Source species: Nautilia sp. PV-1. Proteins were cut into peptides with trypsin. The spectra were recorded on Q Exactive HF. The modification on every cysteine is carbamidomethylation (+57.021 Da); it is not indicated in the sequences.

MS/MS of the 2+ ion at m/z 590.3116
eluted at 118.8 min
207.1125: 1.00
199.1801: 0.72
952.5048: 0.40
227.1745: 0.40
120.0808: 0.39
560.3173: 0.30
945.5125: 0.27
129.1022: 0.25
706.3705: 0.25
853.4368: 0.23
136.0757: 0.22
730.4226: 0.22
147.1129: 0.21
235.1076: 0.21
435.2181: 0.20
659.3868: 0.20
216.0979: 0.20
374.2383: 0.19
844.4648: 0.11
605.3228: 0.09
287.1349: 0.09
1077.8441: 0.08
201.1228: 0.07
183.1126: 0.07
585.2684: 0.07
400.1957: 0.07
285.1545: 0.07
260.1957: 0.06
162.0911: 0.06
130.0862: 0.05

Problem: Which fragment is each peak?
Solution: 147.1129 -> y1 | 260.1957 -> y2 | 374.2383 -> y3 | 560.3173 -> y4 | 659.3868 -> y5 | 730.4226 -> y6 | 844.4648 -> y7 | 945.5125 -> y8 | 235.1076 -> b2 | 129.1022 -> y1-H2O | 130.0862 -> y1-NH3 | 207.1125 -> a2 | 216.0979 -> TN internal | 285.1545 -> NAV internal | 287.1349 -> TNA internal | 400.1957 -> VWN internal | 120.0808 -> imm F

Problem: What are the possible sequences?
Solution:
#1 SFTNAVWNLK (confidence 99%)

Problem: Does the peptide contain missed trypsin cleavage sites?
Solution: No, none.

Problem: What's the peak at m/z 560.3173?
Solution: It is y4 at m/z 560.3173: the last 4 residues (WNLK), charge 1+.

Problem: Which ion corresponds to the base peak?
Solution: The peak at m/z 207.1125 is the ion a2, which here means the first 2 residues (SF), charge 1+, minus CO.